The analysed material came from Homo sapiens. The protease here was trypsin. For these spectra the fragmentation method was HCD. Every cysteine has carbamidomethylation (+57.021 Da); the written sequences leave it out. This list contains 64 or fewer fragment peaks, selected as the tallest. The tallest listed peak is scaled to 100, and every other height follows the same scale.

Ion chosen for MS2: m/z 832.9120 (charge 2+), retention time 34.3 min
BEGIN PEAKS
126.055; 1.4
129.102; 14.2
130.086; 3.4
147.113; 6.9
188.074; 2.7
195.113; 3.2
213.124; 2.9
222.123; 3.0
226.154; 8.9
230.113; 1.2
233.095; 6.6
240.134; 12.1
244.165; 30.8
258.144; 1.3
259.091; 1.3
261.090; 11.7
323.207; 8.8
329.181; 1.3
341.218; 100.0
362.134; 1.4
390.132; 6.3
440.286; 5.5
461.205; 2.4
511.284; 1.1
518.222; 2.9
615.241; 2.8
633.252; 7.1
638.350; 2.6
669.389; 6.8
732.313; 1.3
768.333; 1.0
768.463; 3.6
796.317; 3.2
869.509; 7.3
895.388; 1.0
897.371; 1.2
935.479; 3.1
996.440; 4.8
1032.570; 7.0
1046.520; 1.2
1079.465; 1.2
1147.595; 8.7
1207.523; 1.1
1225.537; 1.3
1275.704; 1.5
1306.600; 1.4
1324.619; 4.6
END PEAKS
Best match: MEEKDYTVTQVPPK, 99%
Formula: C73H117N17O25S | Mass error: -2.0 ppm | Matched intensity: 93% | Bond coverage: 11 of 13 | Observed mass: 1663.809 Da | Stretches of unproven order: M1-E2, T9-Q10
Fragment annotation:
129.102,y1-H2O+
130.086,y1-NH3+
147.113,y1+
195.113,PP internal
226.154,y2-H2O+
230.113,TQ internal
233.095,a2+
240.134,EK-H2O internal
244.165,y2+
258.144,EK internal
259.091,EE internal
261.090,b2+
323.207,y3-H2O+
329.181,VTQ internal
341.218,y3+
362.134,a3+
390.132,b3+
440.286,y4+
518.222,b4+
615.241,b5-H2O+
633.252,b5+
638.350,y11++
669.389,y6+
768.463,y7+
796.317,b6+
869.509,y8+
897.371,b7+
996.440,b8+
1032.570,y9+
1079.465,b9-H2O+
1147.595,y10+
1207.523,b10-H2O+
1225.537,b10+
1275.704,y11+
1306.600,b11-H2O+
1324.619,b11+